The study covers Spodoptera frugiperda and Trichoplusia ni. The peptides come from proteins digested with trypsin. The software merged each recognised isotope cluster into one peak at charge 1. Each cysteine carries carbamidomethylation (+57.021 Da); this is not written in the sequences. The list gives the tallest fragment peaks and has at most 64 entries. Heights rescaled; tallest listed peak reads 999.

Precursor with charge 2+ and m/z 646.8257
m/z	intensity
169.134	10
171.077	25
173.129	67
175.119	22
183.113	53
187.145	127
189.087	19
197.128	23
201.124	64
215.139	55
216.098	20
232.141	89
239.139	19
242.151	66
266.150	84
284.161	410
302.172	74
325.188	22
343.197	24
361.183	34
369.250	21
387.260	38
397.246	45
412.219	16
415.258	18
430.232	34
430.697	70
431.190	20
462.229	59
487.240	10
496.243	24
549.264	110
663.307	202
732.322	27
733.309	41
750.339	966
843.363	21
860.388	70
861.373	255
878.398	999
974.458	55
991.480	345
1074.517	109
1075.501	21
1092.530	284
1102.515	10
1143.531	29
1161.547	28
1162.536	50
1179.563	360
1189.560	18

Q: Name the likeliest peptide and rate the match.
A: ISTLQSNSTEGR (prob. 99%)

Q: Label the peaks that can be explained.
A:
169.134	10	none
171.077	25	internal-ST-H2O
173.129	67	a2
175.119	22	y1
183.113	53	b2-H2O
187.145	127	internal-TL-CO
189.087	19	internal-ST
197.128	23	internal-TL-H2O
201.124	64	b2
215.139	55	internal-TL
216.098	20	internal-QS
232.141	89	y2
239.139	19	none
242.151	66	internal-LQ
266.150	84	none
284.161	410	b3-H2O
302.172	74	b3
325.188	22	internal-TLQ-H2O
343.197	24	internal-TLQ
361.183	34	y3
369.250	21	none
387.260	38	a4
397.246	45	b4-H2O
412.219	16	none
415.258	18	b4
430.232	34	internal-STLQ
430.697	70	y8-H2O++
431.190	20	y8-NH3++
462.229	59	y4
487.240	10	y9-H2O++
496.243	24	y9++
549.264	110	y5
663.307	202	y6
732.322	27	y7-H2O
733.309	41	y7-NH3
750.339	966	y7
843.363	21	none
860.388	70	y8-H2O
861.373	255	y8-NH3
878.398	999	y8
974.458	55	y9-NH3
991.480	345	y9
1074.517	109	y10-H2O
1075.501	21	y10-NH3
1092.530	284	y10
1102.515	10	none
1143.531	29	none
1161.547	28	y11-H2O
1162.536	50	y11-NH3
1179.563	360	y11
1189.560	18	none

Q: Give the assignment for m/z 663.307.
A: m/z 663.307 = y6; the last 6 residues (NSTEGR), charge 1+.

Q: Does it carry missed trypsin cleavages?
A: No, none.

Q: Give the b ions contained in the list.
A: b2, b3 and b4.